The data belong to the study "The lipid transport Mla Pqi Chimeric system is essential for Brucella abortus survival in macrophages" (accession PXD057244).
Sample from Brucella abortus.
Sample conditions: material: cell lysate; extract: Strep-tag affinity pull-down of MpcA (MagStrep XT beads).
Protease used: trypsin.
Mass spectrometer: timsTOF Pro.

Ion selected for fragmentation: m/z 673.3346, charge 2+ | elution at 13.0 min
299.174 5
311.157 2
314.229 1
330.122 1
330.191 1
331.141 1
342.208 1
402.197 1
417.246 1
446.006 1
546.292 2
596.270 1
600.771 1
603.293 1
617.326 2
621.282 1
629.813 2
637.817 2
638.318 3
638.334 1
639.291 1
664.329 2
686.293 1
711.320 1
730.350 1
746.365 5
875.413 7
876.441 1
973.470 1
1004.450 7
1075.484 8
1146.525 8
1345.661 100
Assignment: AKAAEEEAELER, probability 99%
PTMs: none; Calculated mass: 1344.6521 Da; Precursor mass error: +1.9 ppm; Intensity explained: 85%; Bonds covered: 9 of 11; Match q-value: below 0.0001; Protein: Dcp, peptidyl-dipeptidase Dcp (dcp, Q578Z9); Taxon: Brucella abortus; Order taken from the database: L10-R12
Explained peaks:
342.208,b(4)
417.246,y(3)
546.292,y(4)
617.326,y(5)
637.817,y(11)²⁺
638.318,y(11)²⁺ 13C
664.329,prec-H2O²⁺
711.320,b(7)-H2O
746.365,y(6)
875.413,y(7)
1004.450,y(8)
1075.484,y(9)
1146.525,y(10)
1345.661,prec